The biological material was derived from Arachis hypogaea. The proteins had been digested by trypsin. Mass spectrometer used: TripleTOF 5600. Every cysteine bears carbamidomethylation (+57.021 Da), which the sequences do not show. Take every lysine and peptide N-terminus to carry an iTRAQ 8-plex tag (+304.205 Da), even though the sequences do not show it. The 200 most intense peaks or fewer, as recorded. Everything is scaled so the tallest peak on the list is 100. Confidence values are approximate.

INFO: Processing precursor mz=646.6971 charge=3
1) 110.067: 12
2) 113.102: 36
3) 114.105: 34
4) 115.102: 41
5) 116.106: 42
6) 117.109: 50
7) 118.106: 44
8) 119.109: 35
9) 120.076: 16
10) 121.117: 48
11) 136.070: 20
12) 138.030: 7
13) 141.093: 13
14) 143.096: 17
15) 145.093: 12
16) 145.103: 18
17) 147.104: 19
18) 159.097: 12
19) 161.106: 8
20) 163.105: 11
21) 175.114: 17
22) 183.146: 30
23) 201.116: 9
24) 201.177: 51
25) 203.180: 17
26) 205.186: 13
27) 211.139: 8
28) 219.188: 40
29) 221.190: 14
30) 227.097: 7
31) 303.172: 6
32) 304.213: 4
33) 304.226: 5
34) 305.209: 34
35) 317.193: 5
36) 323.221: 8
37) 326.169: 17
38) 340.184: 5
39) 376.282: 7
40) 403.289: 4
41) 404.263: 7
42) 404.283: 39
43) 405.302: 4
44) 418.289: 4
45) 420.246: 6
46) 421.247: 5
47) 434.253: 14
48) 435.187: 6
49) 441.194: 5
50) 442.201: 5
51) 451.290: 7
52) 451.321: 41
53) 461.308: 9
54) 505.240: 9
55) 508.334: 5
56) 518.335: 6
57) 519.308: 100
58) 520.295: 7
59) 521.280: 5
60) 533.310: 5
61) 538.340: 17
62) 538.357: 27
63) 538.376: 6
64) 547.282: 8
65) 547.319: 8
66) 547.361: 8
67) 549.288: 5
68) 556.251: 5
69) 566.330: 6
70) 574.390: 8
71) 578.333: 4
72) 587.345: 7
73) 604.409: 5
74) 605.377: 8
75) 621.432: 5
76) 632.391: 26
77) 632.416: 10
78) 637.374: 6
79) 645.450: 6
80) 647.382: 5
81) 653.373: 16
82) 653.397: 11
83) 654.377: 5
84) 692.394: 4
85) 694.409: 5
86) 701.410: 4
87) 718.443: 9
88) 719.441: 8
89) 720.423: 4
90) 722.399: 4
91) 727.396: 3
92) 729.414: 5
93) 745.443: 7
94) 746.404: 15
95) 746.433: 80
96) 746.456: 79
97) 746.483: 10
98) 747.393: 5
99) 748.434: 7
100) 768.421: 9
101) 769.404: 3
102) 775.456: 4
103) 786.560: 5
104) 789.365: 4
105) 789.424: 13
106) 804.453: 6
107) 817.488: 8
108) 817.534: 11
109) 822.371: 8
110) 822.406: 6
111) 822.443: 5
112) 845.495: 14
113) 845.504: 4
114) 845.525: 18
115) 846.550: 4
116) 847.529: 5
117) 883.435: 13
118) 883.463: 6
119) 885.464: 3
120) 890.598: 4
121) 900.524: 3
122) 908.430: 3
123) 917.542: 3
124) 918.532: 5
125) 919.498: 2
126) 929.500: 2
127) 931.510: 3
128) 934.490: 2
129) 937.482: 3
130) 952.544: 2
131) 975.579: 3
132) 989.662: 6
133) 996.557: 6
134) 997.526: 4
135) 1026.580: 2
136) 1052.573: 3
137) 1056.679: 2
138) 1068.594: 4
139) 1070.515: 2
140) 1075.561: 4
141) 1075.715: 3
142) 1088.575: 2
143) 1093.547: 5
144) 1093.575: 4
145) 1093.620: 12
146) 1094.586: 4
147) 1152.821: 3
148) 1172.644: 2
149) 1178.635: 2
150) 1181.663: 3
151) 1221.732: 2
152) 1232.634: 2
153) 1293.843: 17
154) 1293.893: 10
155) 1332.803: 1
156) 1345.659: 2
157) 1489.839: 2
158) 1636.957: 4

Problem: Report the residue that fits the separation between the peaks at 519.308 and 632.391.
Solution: The match is leucine or isoleucine (L/I): gap 113.083, residue mass 113.084.

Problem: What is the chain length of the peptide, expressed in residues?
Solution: Residue count: 12.

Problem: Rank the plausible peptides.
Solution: {"VDLNVPLDDN(+0.98)SK": "firm, 99%"}

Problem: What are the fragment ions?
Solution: 113.10 (reporter ion) | 114.11 (reporter ion) | 115.10 (reporter ion) | 116.11 (reporter ion) | 117.11 (reporter ion) | 118.11 (reporter ion) | 119.11 (reporter ion) | 121.12 (reporter ion) | 326.17 (internal PLD) | 376.28 (a1) | 404.28 (b1) | 441.19 (internal PLDD) | 451.32 (y1) | 519.31 (b2) | 538.36 (y2) | 547.28 (y7 2+) | 604.41 (a3) | 632.39 (b3) | 653.37 (y3) | 654.38 (y3 isotope) | 718.44 (a4) | 719.44 (a4 isotope) | 729.41 (b4-NH3) | 746.43 (b4) | 845.50 (b5) | 883.44 (y5) | 1075.56 (y7-H2O) | 1093.55 (y7)